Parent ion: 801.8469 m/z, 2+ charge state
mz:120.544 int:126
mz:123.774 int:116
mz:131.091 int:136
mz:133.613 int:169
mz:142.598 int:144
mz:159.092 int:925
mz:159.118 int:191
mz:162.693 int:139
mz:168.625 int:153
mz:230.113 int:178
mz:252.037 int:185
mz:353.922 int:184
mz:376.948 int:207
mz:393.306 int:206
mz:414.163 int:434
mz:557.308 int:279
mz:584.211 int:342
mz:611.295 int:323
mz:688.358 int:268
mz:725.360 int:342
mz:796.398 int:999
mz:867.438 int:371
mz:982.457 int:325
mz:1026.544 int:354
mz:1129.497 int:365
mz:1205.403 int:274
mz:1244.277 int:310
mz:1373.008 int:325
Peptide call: SAWEM[+15.9949]DAAGTYTQR
Estimated confidence: 0.90
Elemental formula: C67H99N19O25S
Precursor error: +0.8 ppm
Explained intensity: 42%
Cleavages seen: 5 of 13
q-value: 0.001
Order taken from the database: S1-E4, G9-R14
Fragment assignments:
mz,ion
159.092,imm W
230.113,internal AGT
725.360,y6
796.398,y7
867.438,y8
982.457,y9
1129.497,y10

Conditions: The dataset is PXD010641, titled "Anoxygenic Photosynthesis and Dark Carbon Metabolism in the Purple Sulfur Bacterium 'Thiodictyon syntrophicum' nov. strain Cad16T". The origin of the sample is Candidatus Thiodictyon syntrophicum str. Cad16. Conditions of this sample: strain: Cad16T; genome: GCA_002813775.1; material: cells from in situ dialysis bag culture; medium: autotrophic Pfennig's medium II; setting: Lake Cadagno chemocline, in situ. The digestion used trypsin. The spectra come from Q Exactive, and fragmentation was by HCD.